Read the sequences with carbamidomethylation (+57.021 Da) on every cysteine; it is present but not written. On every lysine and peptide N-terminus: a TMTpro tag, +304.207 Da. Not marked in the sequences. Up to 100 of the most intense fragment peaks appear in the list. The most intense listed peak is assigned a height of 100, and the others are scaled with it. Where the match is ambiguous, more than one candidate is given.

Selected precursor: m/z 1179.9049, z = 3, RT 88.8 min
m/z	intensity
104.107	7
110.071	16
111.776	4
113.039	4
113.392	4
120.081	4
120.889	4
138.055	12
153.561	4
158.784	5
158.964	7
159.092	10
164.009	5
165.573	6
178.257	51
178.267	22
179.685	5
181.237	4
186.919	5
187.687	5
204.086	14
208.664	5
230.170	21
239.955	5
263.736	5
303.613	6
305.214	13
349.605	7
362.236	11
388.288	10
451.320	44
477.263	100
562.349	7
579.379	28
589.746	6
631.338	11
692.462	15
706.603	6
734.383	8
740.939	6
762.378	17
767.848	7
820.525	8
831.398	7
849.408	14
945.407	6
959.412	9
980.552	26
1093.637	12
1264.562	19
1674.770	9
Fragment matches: 451.320 y1 +K, 579.379 y2 +Q, 692.462 y3 +I, 820.525 y4 +Q, 980.552 y5 +C, 1093.637 y6 +I, 362.236 b1 +G, 477.263 b2 +D, 631.338 b4 +PG, 762.378 b5 +M, 849.408 b6 +S, 1264.562 b9 +WND, 959.412 b14²⁺, 562.349 y2-NH3, 831.398 b6-H2O, 734.383 a5, 110.071 imm(H), 159.092 imm(W), 305.214 cleaved tag
Best hit: GDPGMSWNDINCEHLNNWICQIQK
Est. probability: 99%
Modifications: only the fixed ones; Calculated mass: 3536.6885 Da; Precursor mass error: +1.2 ppm; Intensity explained: 58%; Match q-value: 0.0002; Organism: Mus musculus; Precursor neutral mass: 3536.693 Da; Residues the ladder does not order: P3-G4, W7-D9, I10-H14, L15-W18

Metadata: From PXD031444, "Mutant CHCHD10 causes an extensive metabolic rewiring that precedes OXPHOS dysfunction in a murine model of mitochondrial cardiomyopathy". Biological source: Mus musculus. Sample details: material: heart. Proteolysis: trypsin. Spectra were acquired by HCD fragmentation; the instrument was Orbitrap Fusion Lumos.